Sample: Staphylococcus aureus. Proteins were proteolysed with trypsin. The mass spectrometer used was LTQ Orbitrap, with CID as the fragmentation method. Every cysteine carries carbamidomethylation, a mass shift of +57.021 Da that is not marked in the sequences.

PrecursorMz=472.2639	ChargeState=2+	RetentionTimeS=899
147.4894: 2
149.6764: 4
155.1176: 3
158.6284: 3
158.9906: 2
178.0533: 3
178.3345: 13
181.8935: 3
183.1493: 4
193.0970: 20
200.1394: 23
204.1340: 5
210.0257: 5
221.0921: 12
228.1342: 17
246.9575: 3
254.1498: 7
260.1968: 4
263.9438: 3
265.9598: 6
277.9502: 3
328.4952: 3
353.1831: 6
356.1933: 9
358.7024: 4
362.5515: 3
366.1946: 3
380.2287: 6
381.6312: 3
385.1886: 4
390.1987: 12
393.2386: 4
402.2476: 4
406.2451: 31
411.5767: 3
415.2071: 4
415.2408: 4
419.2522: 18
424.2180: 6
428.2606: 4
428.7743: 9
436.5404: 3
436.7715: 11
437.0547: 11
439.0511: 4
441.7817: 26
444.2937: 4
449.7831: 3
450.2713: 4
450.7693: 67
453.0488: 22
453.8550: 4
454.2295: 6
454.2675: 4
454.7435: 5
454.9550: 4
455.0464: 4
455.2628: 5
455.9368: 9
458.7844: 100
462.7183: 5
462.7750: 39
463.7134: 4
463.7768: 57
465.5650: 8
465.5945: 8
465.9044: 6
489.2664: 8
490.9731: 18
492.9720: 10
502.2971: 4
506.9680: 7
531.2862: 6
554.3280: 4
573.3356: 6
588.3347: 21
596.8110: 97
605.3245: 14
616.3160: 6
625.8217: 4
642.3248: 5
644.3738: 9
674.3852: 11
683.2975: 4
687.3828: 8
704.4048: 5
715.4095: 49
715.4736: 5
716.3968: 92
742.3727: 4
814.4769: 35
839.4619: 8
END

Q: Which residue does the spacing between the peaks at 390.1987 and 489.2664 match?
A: For a gap of 99.0677, the match is valine (V), with residue mass 99.0684.

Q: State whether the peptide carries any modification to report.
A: None.

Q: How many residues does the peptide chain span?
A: Peptide length = 8 residues.

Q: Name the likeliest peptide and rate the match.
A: NIQVVNEK
Confidence: highly likely

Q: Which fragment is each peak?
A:
ion	m/z
a2	200.1394
b2	228.1342
b3	356.1933
y6++	358.7024
y3	390.1987
y7++	415.2408
b4	455.2628
y4	489.2664
b5	554.3280
y5	588.3347
y6	716.3968